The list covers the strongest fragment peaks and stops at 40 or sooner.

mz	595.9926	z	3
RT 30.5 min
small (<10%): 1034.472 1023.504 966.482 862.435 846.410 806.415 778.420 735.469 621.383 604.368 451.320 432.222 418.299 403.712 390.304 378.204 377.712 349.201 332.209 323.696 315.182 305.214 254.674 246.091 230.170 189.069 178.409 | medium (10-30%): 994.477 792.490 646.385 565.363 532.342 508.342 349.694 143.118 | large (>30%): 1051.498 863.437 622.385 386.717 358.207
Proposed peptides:
#1 (tmtpro)-LNNC(cam)GMGIGGGK(tmtpro) (99%)
Formula: C62[13C]14H130N18[15N]4O22S2; Error: +2.1 ppm; Matched intensity: 68%; Backbone bonds with an ion: 11 of 11; Organism: Homo sapiens; Stretches of unproven order: none
Assignments: 622.385 (y4), 1051.498 (b7), 863.437 (b5), 565.363 (y3), 508.342 (y2), 994.477 (b6), 532.342 (b2), 792.490 (y6), 646.385 (b3), 806.415 (b4), 418.299 (b1), 451.320 (y1), 846.410 (b5-NH3), 305.214 (whole tag), 966.482 (a6), 735.469 (y5), 1034.472 (b7-NH3), 778.420 (a4), 390.304 (a1), 189.069 (internal-GM), 254.674 (y2++), 1023.504 (a7), 246.091 (internal-GMG)

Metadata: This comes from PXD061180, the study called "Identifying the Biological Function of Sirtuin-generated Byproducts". The material is from Homo sapiens. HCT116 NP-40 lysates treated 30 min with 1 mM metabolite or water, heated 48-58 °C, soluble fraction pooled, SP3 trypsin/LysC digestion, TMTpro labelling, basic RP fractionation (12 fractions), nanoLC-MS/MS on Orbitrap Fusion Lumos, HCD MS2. Sample details: strain: HCT116; material: cell lysate; extract: soluble fraction after 48-58 °C heat gradient; multiplexed treatments: water control, O-acetyl-ADP-ribose, ADP-ribose, nicotinamide, NAD, AMP (1 mM each). The protein sample was treated with trypsin for digestion. MS/MS on Orbitrap Fusion Lumos, fragmentation by HCD.